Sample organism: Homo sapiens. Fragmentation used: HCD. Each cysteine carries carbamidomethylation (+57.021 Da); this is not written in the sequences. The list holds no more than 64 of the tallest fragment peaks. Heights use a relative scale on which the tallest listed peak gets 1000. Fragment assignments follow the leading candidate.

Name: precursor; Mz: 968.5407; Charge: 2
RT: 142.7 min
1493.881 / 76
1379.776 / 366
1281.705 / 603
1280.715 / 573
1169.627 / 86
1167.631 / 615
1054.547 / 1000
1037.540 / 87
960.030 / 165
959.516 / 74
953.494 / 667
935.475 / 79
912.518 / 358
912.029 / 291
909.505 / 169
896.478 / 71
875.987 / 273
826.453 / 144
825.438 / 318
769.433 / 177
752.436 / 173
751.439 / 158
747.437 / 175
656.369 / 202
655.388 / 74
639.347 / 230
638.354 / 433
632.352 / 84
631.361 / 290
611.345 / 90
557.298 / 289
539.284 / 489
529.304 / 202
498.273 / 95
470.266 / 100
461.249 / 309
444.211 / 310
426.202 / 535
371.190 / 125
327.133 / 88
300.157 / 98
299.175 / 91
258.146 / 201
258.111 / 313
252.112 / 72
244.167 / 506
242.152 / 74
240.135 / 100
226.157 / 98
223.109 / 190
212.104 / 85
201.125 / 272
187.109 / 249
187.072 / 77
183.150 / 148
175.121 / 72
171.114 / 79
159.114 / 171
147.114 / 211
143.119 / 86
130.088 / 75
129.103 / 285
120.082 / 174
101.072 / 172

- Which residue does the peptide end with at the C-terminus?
  T (threonine).

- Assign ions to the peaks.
  y(4) (461.249) | y(6) (631.361) | y(8) (825.438) | y(9) (896.478) | y(10) (953.494) | y(11) (1054.547) | y(12) (1167.631) | y(13) (1280.715) | y(14) (1379.776) | b(2) (187.109) | b(3) (258.146) | b(5) (444.211) | b(6) (557.298) | b(7) (656.369) | y(13)-NH3++ (632.352) | b(3)-H2O (240.135) | b(5)-H2O (426.202) | b(6)-H2O (539.284) | b(7)-H2O (638.354) | b(8)-H2O (751.439) | a(2) (159.114) | a(6) (529.304) | precursor-NH3++ (960.030) | internal VA-CO (143.119) | internal VA (171.114) | internal GE (187.072) | internal GHG (252.112) | internal AGE (258.111) | internal GEI (300.157) | immonium Q (101.072)

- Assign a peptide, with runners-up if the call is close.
  #1 SVAGEIVLITGAGHGIGRQT (0.99)